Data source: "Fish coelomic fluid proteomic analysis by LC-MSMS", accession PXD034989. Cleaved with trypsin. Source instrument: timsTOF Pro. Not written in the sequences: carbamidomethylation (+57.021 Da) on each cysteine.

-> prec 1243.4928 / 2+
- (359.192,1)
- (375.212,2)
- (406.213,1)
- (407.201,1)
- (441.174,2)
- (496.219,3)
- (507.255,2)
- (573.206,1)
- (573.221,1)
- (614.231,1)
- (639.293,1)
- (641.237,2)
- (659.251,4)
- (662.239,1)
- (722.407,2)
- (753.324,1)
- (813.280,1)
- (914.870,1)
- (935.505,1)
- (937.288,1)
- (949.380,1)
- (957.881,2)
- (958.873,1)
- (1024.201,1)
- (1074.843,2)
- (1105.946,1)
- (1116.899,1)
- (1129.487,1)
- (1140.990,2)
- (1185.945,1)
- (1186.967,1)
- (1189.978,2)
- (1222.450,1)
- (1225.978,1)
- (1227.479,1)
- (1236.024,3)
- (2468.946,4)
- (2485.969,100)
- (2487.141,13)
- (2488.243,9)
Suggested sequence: GGYYMSPCVLDNCTDDMTCVK (prob. 0.90)
Modified residues: only the fixed ones
Monoisotopic mass: 2484.9728 Da
Precursor error: -0.7 ppm
Matched intensity: 64%
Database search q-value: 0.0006
Residues whose order the peaks leave open: G1-Y4, P7-D15, D16-M17, C19-K21
Fragment matches: 406.213 [y3], 441.174 [b4], 507.255 [y4], 641.237 [b6-H2O], 659.251 [b6], 753.324 [y6], 949.380 [y16-NH3++], 957.881 [y16++], 2485.969 [parent]